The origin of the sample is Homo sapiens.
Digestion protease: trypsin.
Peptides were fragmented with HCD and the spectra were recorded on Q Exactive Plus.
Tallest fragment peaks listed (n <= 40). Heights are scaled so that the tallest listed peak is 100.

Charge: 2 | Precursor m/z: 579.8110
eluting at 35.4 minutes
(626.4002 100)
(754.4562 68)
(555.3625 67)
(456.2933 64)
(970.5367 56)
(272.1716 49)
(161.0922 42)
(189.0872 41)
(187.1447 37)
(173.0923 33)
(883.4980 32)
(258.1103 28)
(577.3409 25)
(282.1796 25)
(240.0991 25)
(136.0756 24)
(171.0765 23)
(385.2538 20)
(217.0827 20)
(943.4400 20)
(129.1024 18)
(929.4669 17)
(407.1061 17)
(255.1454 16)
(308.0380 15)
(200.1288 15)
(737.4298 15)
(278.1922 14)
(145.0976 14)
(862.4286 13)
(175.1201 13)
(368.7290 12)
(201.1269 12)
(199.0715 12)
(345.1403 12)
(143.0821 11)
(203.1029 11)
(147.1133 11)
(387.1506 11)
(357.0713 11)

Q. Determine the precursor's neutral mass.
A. Subtract 1.00728 from the m/z and multiply the result by 2: 1157.607 Da.

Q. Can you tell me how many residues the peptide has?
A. Residue count: 11.

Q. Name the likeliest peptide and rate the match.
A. TSSEQAVALPR
Posterior probability: 99%

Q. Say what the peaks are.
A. a2 (161.0922) | b2-H2O (171.0765) | y1 (175.1201) | b2 (189.0872) | internal SE-H2O (199.0715) | internal SE (217.0827) | y2-NH3 (255.1454) | b3-H2O (258.1103) | y2 (272.1716) | internal ALP (282.1796) | internal SEQ (345.1403) | y3 (385.2538) | b4-H2O (387.1506) | y4 (456.2933) | y5 (555.3625) | y6 (626.4002) | y7-NH3 (737.4298) | y7 (754.4562) | y8 (883.4980) | y9 (970.5367)

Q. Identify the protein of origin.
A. Nuclear factor of activated T-cells, cytoplasmic 4 (NFATC4, Q14934), residues 333 to 343.